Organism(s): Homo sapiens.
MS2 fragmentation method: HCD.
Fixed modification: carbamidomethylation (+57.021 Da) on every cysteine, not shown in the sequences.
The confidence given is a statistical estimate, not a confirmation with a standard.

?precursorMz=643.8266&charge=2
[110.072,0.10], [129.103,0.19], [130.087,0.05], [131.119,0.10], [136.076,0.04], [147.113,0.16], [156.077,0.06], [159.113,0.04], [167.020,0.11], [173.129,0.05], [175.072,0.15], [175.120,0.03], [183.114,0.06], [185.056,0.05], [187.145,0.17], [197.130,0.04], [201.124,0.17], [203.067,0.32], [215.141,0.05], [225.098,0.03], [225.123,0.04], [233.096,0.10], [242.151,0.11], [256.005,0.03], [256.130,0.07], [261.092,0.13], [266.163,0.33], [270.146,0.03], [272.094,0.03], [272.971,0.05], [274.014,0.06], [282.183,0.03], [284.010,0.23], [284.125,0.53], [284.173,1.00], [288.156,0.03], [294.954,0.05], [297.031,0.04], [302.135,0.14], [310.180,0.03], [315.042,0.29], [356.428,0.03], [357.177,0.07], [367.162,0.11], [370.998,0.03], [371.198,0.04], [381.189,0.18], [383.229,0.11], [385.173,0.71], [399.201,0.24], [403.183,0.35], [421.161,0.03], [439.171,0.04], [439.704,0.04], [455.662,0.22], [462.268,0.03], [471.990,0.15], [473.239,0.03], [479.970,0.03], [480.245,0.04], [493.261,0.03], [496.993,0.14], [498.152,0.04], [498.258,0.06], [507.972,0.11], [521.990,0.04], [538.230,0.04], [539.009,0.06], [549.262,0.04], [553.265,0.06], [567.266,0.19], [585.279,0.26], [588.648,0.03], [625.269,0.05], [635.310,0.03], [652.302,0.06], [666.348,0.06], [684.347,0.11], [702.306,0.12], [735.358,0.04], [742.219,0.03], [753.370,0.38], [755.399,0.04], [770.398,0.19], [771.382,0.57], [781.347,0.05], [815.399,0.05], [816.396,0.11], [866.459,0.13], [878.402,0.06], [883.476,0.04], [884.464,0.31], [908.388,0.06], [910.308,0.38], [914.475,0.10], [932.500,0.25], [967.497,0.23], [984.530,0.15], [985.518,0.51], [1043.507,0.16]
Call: DSVTISVWN[+0.9840]HK (prob. 99%)
Share of listed intensity explained: 61%; Cleavages seen: 9 of 10; Neutral mass: 1285.639 Da; Order not fixed by the main ion series: D1-S2
Peak labels:
147.113: y1+ +K
284.173: y2+ +H
399.201: y3+ +N[+0.9840]
585.279: y4+ +W
684.347: y5+ +V
771.382: y6+ +S
884.464: y7+ +I
985.518: y8+ +T
493.261: y8++
203.067: b2+ +DS
302.135: b3+ +V
403.183: b4+ +T
129.103: y1-H2O+
130.087: y1-NH3+
266.163: y2-H2O+
381.189: y3-H2O+
567.266: y4-H2O+
753.370: y6-H2O+
866.459: y7-H2O+
967.497: y8-H2O+
185.056: b2-H2O+
284.125: b3-H2O+
385.173: b4-H2O+
498.258: b5-H2O+
175.072: a2+
635.310: precursor-NH3++
173.129: int. VT-CO
183.114: int. VT-H2O
187.145: int. TI-CO
197.130: int. TI-H2O
201.124: int. VT
215.141: int. TI
270.146: int. SVT-H2O
288.156: int. SVT
439.171: int. WN[+0.9840]H
110.072: Imm-H